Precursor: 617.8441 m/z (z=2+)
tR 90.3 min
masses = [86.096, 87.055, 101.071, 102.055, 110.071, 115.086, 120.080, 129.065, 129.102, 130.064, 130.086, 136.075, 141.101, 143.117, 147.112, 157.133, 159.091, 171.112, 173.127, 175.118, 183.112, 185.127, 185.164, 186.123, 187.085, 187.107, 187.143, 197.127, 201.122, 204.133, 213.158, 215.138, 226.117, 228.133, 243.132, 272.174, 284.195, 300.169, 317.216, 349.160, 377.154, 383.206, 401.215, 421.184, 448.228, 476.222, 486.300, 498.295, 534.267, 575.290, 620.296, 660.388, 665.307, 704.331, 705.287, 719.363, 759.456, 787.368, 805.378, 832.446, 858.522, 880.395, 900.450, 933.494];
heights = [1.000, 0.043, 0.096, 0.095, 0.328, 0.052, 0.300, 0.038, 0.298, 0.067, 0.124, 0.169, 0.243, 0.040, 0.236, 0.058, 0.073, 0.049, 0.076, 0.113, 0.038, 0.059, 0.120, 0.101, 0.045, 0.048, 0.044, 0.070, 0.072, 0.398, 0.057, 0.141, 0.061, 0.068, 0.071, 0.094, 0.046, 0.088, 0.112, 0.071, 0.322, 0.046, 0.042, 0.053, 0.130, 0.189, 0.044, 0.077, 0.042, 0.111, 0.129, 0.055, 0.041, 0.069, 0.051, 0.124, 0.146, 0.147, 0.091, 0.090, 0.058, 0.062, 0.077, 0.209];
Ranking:
  (-17.03)-QQHVVETLIGK (prob. 99%)
Elemental formula: C55H91N15O17
Theoretical neutral mass: 1233.6717 Da
Error: +1.5 ppm
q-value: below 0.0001
Organism: Sparus aurata
Measured neutral mass: 1233.674 Da
Peaks accounted for: y1 147.112; y2 204.133; y3 317.216; y6 660.388; y7 759.456; y8 858.522; y9++ 498.295; b3 377.154; b4 476.222; b5 575.290; b6 704.331; b7 805.378; y1-H2O 129.102; y1-NH3 130.086; y2-H2O 186.123; y2-NH3 187.107; b7-H2O 787.368; b8-H2O 900.450; a3 349.160; a4 448.228; int IG-CO 143.117; int IG 171.112; int TL-CO 187.143; int TL-H2O 197.127; int TL 215.138; int LIG 284.195; imm. L/I 86.096; imm. Q 101.071; imm. E 102.055; imm. H 110.071

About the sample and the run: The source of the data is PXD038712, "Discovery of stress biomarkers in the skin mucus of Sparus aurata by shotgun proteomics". This one is from Sparus aurata. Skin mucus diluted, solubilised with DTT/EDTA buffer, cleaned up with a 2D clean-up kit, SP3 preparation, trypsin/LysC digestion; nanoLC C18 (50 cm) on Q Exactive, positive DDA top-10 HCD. The sample: material: skin mucus; treatment: hypoxia. Enzyme: trypsin. The mass spectrometer used for acquisition was Q Exactive.